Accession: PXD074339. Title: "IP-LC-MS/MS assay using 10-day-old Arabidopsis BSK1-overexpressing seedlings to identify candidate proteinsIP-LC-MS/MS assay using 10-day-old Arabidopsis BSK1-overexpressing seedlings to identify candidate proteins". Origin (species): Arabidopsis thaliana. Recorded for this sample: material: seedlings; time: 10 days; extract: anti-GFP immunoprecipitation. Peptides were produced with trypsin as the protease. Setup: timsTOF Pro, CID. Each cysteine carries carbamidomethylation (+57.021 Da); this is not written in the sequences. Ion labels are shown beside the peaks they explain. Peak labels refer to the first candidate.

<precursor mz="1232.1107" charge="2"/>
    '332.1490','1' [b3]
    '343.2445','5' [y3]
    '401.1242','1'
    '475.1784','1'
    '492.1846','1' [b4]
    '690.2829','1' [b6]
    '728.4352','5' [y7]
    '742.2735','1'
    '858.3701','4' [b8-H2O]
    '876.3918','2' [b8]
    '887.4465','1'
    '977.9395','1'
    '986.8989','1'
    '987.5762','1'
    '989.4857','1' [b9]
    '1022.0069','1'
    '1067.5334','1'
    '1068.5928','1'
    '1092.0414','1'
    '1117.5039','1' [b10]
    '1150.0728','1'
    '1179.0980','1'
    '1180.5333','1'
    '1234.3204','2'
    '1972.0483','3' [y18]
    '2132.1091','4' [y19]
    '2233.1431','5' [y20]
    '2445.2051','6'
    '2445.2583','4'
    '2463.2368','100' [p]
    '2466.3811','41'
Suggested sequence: TETCPTSVIQDQFEVSQGLPVK
Chance of being right: 90%
Calculated monoisotopic mass: 2462.1999 Da
Share of listed intensity explained: 66%
Bonds covered: 9 of 21
Observed mass: 2462.207 Da
Stretches of unproven order: T1-E2, P5-T6, S7-V8, D11-V15, S16-L19, P20-K22